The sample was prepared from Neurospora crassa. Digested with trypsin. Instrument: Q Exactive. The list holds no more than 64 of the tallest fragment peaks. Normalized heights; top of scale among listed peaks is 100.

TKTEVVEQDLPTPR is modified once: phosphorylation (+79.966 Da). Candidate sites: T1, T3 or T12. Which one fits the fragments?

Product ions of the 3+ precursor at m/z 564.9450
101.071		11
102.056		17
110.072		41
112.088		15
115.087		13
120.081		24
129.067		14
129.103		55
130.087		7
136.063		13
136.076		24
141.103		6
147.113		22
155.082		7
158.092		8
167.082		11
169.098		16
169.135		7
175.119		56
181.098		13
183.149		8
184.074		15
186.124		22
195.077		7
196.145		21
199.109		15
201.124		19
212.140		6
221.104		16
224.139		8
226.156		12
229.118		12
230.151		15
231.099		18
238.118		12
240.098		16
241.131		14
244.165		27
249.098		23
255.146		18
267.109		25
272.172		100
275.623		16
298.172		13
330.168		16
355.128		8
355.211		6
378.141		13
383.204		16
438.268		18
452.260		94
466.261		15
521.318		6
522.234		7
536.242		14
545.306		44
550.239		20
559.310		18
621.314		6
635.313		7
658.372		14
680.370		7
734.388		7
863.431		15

There is a fit between y4++ at 275.623, y4 at 550.239 and b5 at 559.310 and T12, and none between y4++ at 275.623, y4 at 550.239 and b5 at 559.310 and T3. T12, not T1, is consistent with y4++ at 275.623, y4 at 550.239 and b5 at 559.310. T12 is the modified position, so the peptide reads TKTEVVEQDLPT[Phospho]PR.

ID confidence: 99%
Fragment assignments: immonium Q at 101.071; immonium E at 102.056; immonium R-NH3 at 112.088; y1-NH3 at 158.092; y1 at 175.119; b2-H2O at 212.140; b2 at 230.151; y2-NH3 at 255.146; y4-NH3++ at 267.109; y2 at 272.172; y4++ at 275.623; internal-TEV at 330.168; y3-H3PO4 at 355.211; y4-H3PO4 at 452.260; y4 at 550.239; b5 at 559.310; b6 at 658.372; y6-H3PO4 at 680.370